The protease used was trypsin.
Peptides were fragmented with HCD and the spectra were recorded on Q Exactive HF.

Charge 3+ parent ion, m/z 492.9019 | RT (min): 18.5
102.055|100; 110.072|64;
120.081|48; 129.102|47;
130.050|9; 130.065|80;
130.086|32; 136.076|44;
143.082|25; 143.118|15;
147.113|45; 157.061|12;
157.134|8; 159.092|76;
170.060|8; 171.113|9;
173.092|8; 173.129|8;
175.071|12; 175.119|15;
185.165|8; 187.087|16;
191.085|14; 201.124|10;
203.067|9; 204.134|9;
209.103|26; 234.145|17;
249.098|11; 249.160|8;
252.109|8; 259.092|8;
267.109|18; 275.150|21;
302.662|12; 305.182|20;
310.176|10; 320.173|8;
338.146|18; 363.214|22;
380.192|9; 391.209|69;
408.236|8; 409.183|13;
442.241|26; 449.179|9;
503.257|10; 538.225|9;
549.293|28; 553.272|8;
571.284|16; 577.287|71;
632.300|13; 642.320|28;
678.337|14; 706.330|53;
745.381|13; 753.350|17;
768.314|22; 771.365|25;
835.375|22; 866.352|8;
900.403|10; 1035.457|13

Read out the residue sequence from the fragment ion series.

The precursor ion (m/z 492.9019, charge 3+) has a neutral mass of 1475.684 Da.

In the y series, reading runs from the C-terminus and begins at water plus a proton (19.018):
y1 147.113: +128.095 = K
y2 234.145: +87.032 = S
y3 305.182: +71.037 = A
y4 442.241: +137.059 = H
y5 571.284: +129.043 = E
y6 642.320: +71.036 = A
y7 771.365: +129.045 = E
y8 900.403: +129.038 = E
Subtract the last y ion from the whole peptide (MH+): 576.29 = a stretch that the mass alone does not identify

b ladder from the N-terminus, baseline proton = 1.007:
b2 320.173: +319.166 = a gap (could be R + Y, in either order)
b3 391.209: +71.036 = A
b4 577.287: +186.078 = W
b5 706.330: +129.043 = E
b6 835.375: +129.045 = E
b8 1035.457: +200.082 = a gap (could be A + E, in either order)

Reading, N- to C-terminus: {319.166}AWEEAEHASK (unresolved stretches are given as masses).

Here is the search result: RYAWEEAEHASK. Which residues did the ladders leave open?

319.166 Da is RY, whose residues add up to 319.164.
Calculated mass 1475.679 Da; observed 1475.684 Da.

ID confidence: 99%
Annotated peaks: 102.055 (immonium E), 110.072 (immonium H), 129.102 (y1-H2O), 130.086 (y1-NH3), 136.076 (immonium Y), 147.113 (y1), 159.092 (immonium W), 209.103 (int(HA)), 234.145 (y2), 249.098 (int(EH-H2O)), 259.092 (int(EE)), 267.109 (int(EH)), 305.182 (y3), 320.173 (b2), 338.146 (int(AEH)), 363.214 (a3), 391.209 (b3), 409.183 (b6-H2O++), 442.241 (y4), 549.293 (a4), 553.272 (y5-H2O), 571.284 (y5), 577.287 (b4), 642.320 (y6), 678.337 (a5), 706.330 (b5), 753.350 (y7-H2O), 771.365 (y7), 835.375 (b6), 900.403 (y8), 1035.457 (b8)